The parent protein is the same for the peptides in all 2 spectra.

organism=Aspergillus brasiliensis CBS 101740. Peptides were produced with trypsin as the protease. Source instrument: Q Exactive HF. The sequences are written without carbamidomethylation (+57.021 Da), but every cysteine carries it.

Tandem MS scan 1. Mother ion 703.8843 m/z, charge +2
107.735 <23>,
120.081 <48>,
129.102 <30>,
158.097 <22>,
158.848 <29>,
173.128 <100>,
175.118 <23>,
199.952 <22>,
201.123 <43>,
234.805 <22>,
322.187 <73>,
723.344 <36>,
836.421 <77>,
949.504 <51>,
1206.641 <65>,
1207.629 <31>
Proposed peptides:
1. TVGSLLLTNADFR (99%)
Peak labels: 175.118 [y1] | 322.187 [y2] | 723.344 [y6] | 836.421 [y7] | 949.504 [y8] | 1206.641 [y11] | 201.123 [b2] | 173.128 [a2] | 120.081 [immonium F]

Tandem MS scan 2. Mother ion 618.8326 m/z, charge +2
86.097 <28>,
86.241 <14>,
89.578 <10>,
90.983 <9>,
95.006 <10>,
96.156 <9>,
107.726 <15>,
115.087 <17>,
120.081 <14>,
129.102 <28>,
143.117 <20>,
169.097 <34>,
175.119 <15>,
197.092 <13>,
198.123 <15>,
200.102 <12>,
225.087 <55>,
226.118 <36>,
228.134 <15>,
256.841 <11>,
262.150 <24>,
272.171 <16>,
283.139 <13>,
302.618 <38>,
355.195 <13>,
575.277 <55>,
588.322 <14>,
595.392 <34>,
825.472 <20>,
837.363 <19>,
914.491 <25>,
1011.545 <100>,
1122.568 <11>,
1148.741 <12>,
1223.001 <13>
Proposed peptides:
1. PQGETEPLLPR (99%)
Peak labels: 175.119 [y1] | 272.171 [y2] | 595.392 [y5] | 1011.545 [y9] | 226.118 [b2] | 283.139 [b3] | 1122.568 [y10-NH3] | 198.123 [a2] | 86.097 [immonium L/I]

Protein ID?
Bactericidal permeability-increasing protein (ASPBRDRAFT_136066, A0A1L9U708).

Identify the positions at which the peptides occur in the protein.
PQGETEPLLPR (2-12), TVGSLLLTNADFR (139-151).

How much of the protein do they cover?
24 of 735 residues covered (3%).